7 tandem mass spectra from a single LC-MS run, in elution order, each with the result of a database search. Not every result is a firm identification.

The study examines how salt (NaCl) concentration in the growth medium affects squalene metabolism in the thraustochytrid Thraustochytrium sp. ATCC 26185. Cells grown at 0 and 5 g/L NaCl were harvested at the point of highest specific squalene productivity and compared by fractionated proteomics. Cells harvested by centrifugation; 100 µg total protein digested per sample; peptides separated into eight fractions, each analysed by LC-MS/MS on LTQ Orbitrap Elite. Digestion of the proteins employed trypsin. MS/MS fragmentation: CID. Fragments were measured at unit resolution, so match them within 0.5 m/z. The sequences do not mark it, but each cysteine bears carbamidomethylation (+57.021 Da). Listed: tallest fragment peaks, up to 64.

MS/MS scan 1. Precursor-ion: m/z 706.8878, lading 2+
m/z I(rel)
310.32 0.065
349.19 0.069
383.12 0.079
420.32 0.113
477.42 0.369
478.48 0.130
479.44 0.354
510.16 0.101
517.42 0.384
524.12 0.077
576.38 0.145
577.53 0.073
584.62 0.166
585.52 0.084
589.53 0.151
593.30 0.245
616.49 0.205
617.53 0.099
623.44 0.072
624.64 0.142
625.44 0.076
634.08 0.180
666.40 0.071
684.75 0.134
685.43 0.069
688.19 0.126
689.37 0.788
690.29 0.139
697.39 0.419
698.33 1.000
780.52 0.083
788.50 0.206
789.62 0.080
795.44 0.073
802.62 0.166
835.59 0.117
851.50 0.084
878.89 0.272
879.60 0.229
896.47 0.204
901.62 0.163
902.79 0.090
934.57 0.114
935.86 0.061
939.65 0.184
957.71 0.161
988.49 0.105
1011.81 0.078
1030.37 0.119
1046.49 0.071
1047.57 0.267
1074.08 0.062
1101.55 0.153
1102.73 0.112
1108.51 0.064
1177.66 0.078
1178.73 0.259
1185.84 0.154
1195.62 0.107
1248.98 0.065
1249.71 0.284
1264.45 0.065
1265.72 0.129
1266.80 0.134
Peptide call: GSVHEIVLVGGSTR via the M+2 peak (confidence 99%)
Ions assigned: y4 = 420.32 | y5 = 477.42 | y6 = 576.38 | y7 = 689.37 | y8 = 788.50 | y9 = 901.62 | y11^2+ = 584.62 | y12 = 1266.80 | y12^2+ = 634.08 | b5 = 510.16 | b6 = 623.44 | b8 = 835.59 | b9 = 934.57 | y12-17 = 1249.71 | y5 13C = 478.48 | y6 13C = 577.53 | y7 13C = 690.29 | y8 13C = 789.62 | y9 13C = 902.79

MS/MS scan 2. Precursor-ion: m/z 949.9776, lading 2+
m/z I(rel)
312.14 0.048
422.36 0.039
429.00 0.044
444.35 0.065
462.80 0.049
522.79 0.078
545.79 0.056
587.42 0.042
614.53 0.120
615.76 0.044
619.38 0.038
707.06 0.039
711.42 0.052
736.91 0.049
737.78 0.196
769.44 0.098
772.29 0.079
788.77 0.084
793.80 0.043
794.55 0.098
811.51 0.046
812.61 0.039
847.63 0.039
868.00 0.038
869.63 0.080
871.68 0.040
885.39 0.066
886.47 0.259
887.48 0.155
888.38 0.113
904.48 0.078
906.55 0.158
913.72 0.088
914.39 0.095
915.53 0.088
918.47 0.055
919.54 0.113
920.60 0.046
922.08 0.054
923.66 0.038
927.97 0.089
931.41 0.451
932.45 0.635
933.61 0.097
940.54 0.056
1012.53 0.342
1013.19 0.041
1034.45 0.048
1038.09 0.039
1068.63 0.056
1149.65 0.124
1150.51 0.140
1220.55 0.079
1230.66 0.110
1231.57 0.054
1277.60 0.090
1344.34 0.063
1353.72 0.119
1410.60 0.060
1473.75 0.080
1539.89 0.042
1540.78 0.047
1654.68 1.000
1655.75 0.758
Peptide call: YFNPVGAHPSGLIGEDPK via the M+1 peak (confidence 99%)
Ions assigned: y9 = 915.53 | y10 = 1012.53 | y11 = 1149.65 | y12 = 1220.55 | y13 = 1277.60 | y15 = 1473.75 | y15^2+ = 737.78 | y16^2+ = 794.55 | b8 = 886.47 | b13 = 1353.72 | b14 = 1410.60 | b15 = 1539.89 | b16 = 1654.68 | y8-17 = 811.51 | precursor-18^2+ = 940.54 | b8 13C = 887.48 | b15 13C = 1540.78 | b16 13C = 1655.75

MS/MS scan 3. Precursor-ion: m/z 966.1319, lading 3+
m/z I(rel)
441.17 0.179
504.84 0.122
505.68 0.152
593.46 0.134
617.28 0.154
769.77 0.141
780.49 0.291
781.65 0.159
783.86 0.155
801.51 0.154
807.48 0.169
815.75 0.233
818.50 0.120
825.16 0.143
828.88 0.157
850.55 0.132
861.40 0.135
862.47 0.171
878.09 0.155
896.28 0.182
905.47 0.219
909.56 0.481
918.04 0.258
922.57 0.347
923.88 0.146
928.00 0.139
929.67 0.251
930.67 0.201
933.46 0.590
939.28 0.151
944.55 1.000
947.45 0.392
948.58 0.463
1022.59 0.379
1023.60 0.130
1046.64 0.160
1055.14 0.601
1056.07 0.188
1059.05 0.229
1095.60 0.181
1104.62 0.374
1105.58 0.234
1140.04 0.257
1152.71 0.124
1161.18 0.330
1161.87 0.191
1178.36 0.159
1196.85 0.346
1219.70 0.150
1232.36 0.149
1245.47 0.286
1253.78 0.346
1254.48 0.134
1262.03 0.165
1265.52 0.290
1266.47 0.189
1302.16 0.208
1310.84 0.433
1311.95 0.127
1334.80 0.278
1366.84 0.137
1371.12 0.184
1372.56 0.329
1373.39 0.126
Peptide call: M[+15.9949]KNNAIVCNIGHFDNEIEYGTLQAK via the M+1 peak (confidence 55%); M[+15.9949]KN[+0.9840]NAIVCNIGHFDNEIEYGTLQAK (confidence 15%); M[+15.9949]KNN[+0.9840]AIVCNIGHFDNEIEYGTLQAK (confidence 10%)
Ions assigned for the leading candidate: y6 = 617.28 | y7 = 780.49 | y8 = 909.56 | y9 = 1022.59 | y11 = 1265.52 | y15^2+ = 861.40 | y16^2+ = 918.04 | y18^2+ = 1055.14 | y19^2+ = 1104.62 | y20^2+ = 1161.18 | y21^2+ = 1196.85 | y22^2+ = 1253.78 | y23^2+ = 1310.84 | b8 = 947.45 | b19^2+ = 1140.04 | y7 13C = 781.65 | y9 13C = 1023.60 | y11 13C = 1266.47

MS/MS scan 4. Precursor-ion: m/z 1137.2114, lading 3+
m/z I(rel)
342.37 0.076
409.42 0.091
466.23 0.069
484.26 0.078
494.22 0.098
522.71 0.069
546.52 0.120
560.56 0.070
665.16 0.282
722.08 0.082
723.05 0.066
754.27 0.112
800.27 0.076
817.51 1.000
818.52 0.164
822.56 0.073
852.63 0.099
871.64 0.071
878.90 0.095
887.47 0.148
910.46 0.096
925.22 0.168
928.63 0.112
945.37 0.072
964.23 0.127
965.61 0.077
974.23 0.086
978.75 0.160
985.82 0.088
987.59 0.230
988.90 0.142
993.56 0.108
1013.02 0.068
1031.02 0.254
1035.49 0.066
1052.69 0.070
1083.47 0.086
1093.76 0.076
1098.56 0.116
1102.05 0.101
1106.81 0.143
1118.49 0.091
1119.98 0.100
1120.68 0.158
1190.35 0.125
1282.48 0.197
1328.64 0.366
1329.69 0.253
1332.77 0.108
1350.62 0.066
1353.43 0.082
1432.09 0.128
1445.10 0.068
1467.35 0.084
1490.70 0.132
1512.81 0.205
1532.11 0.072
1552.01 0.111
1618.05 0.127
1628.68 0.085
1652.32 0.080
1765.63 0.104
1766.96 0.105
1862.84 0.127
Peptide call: DCAEAALDSYKQAQTIAEDPEDGLPPTHPIR via the M+1 peak (confidence 75%); DCAEAALDSYKQ[+0.9840]AQTIAEDPEDGLPPTHPIR (confidence 20%)
The 1 Da shift has two readings: isotope or deamidation.
Ions assigned for the leading candidate: y7 = 817.51 | y7^2+ = 409.42 | y8^2+ = 466.23 | y9 = 987.59 | y9^2+ = 494.22 | y12 = 1328.64 | y12^2+ = 665.16 | y15^2+ = 822.56 | y16^2+ = 878.90 | y18^2+ = 993.56 | y23^2+ = 1282.48 | y26^2+ = 1432.09 | y27^2+ = 1467.35 | y27^3+ = 978.75 | y28^2+ = 1532.11 | y30^3+ = 1098.56 | b16 = 1765.63 | b28^2+ = 1512.81 | b30^2+ = 1618.05 | y7 13C = 818.52 | y12 13C = 1329.69

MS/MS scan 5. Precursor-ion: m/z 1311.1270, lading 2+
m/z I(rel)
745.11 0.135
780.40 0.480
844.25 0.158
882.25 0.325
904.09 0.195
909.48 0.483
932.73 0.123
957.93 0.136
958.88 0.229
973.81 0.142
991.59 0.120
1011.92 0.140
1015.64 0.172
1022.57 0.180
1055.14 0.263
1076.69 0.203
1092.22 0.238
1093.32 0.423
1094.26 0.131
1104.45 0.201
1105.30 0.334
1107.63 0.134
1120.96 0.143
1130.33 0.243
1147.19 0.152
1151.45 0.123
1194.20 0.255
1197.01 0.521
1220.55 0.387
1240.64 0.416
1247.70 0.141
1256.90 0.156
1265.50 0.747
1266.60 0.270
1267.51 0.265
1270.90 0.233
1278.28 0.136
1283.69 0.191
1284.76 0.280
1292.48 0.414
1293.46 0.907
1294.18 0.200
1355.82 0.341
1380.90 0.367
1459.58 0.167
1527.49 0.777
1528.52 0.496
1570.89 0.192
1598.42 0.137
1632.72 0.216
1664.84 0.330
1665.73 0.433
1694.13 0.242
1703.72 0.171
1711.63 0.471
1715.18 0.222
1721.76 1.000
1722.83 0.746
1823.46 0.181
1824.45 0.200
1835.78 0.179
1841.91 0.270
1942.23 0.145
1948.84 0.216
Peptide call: NNAIVCNIGHFDNEIEYGTLQAK via the M+1 peak (confidence 85%)
Ions assigned: y7 = 780.40 | y8 = 909.48 | y9 = 1022.57 | y10 = 1151.45 | y11 = 1265.50 | y12 = 1380.90 | y13 = 1527.49 | y14 = 1664.84 | y15 = 1721.76 | y17 = 1948.84 | y18^2+ = 1055.14 | y19^2+ = 1104.45 | y21^2+ = 1197.01 | b10 = 1093.32 | b11 = 1240.64 | b12 = 1355.82 | b15 = 1711.63 | y11-18 = 1247.70 | y15-18 = 1703.72 | b8-17 = 882.25 | b10 13C = 1094.26 | y11 13C = 1266.60 | y13 13C = 1528.52 | y15 13C = 1722.83

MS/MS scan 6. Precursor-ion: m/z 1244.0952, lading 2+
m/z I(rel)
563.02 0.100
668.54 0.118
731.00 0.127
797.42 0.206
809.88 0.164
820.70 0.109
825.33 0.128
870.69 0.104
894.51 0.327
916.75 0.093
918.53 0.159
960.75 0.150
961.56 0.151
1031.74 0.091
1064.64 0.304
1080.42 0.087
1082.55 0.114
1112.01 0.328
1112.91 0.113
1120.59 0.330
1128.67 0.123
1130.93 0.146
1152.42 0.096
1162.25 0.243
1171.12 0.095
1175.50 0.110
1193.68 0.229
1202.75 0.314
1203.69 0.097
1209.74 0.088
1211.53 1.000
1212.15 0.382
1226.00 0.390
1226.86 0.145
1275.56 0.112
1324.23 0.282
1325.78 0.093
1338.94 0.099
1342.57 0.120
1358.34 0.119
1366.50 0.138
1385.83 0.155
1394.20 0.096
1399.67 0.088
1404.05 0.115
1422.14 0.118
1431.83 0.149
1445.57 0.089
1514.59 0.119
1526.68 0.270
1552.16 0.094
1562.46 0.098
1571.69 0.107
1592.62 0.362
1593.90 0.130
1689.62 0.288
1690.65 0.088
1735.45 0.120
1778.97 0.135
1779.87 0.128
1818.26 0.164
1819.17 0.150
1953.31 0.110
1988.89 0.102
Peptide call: M[+15.9949]VHNGIEYSDMEGIGEAYTILK via the M+1 peak (confidence 95%)
Ions assigned: y8 = 894.51 | y10 = 1064.64 | y11 = 1193.68 | y14 = 1526.68 | y15 = 1689.62 | y18 = 1988.89 | y20^2+ = 1120.59 | b6 = 668.54 | b7 = 797.42 | b14 = 1592.62 | b11-18 = 1275.56 | y15 13C = 1690.65

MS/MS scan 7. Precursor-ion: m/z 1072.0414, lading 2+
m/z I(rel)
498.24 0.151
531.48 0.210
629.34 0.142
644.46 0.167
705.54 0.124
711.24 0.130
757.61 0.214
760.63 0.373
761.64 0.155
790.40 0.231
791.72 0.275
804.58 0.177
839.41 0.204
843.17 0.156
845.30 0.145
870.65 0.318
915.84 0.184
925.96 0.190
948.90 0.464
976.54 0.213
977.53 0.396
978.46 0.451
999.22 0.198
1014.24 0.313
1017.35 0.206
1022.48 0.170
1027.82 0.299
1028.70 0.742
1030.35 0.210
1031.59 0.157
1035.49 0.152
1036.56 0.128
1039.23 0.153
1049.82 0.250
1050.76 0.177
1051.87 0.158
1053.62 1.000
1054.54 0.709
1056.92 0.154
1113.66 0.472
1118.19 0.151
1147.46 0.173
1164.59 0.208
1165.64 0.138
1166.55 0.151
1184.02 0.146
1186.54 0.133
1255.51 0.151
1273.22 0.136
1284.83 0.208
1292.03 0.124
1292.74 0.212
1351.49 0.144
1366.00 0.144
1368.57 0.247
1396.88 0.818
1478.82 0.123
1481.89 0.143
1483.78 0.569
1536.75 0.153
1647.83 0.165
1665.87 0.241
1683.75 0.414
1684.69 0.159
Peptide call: VEQ[+0.9840]ACASPADGSVILLENLR (confidence 95%)
Ions assigned: y4 = 531.48 | y5 = 644.46 | y6 = 757.61 | y7 = 870.65 | y9 = 1056.92 | y10 = 1113.66 | y13 = 1396.88 | y14 = 1483.78 | b10 = 1030.35 | b13-18 = 1255.51 | b14-18 = 1368.57 | b15-18 = 1481.89